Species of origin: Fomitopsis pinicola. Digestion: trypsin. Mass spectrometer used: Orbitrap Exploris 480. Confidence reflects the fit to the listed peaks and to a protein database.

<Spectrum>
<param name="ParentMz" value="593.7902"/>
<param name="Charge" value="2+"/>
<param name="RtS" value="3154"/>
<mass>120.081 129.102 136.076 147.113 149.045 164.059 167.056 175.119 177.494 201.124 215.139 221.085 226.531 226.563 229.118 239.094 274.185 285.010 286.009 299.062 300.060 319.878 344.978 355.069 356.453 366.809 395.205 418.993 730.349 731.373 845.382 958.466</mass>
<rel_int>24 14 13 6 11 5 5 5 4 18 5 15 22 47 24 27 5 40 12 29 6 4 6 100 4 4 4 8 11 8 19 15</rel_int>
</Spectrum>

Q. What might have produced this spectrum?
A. VEIDTFSGYR, 99%

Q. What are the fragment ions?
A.
F immonium: 120.08
b2: 229.12
y7: 845.38
a2: 201.12
y8: 958.47
Y immonium: 136.08
y6: 730.35
y1: 175.12
y3: 395.21

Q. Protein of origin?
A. Large ribosomal subunit protein eL24-related N-terminal domain-containing protein (DAEQUDRAFT_708342, A0A165RFI9, Daedalea quercina), residues 3 to 12 (not unique: other genes encoding it, 1).

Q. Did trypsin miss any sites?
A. Zero.